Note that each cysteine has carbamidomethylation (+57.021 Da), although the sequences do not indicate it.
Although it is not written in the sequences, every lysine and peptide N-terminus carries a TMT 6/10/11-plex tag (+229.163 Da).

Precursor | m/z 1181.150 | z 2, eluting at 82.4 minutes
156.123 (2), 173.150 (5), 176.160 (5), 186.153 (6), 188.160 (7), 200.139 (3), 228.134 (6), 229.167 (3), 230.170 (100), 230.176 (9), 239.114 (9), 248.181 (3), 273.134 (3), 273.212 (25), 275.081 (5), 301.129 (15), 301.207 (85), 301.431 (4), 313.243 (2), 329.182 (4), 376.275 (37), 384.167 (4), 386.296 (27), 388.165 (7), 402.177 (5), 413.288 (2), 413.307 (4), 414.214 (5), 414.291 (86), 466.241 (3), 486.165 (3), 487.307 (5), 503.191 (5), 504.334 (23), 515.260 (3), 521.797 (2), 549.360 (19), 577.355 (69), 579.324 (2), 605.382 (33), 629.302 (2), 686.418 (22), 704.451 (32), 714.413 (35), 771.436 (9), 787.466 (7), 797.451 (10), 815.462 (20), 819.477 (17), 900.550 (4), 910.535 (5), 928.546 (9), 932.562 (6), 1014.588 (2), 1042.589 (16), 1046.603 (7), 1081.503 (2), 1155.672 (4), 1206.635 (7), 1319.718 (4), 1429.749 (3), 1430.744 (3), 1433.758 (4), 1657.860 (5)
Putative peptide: AIYHTLNLCNIDVTQK 0.99
Modifications: only the fixed ones | Elemental formula: C99[13C]8H175N25[15N]2O30S | Monoisotopic mass: 2360.2928 Da | Matched intensity: 92% | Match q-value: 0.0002 | Source protein: V-type proton ATPase 116 kDa subunit a 1 (Atp6v0a1, Q9Z1G4) | Location: 309-324 | Order taken from the database: none
Marked peaks:
200.139	int(LN-CO)
228.134	int(LN)
230.170	tag ion
239.114	int(HT)
273.134	int(YH-CO)
273.212	a1
275.081	int(CN)
301.129	int(YH)
301.207	b1
329.182	int(TLN)
376.275	y1
384.167	int(YHT-H2O)
386.296	a2
388.165	int(NLC)
402.177	int(YHT)
414.214	int(IYH)
414.291	b2
466.241	int(HTLN)
487.307	y2-NH3
503.191	int(CNID)
504.334	y2
515.260	int(IYHT)
549.360	a3
577.355	b3
605.382	y3
686.418	a4
704.451	y4
714.413	b4
787.466	a5
797.451	b5-H2O
815.462	b5
819.477	y5
900.550	a6
910.535	b6-H2O
928.546	b6
932.562	y6
1014.588	a7
1042.589	b7
1046.603	y7
1155.672	b8
1206.635	y8
1319.718	y9
1429.749	b10
1430.744	b10 iso1
1433.758	y10
1657.860	b12

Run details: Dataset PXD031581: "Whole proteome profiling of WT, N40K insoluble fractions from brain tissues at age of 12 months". The material is from Mus musculus. Experimental condition: run type: fraction series; material: hippocampus; time: 12 months of age; extract: RIPA-insoluble fraction (8 M urea, 2% SDS); tmt mix: wild type and N40K transgenic; fraction: 30. Digested with trypsin. Instrument: Q Exactive HF; fragmentation: HCD.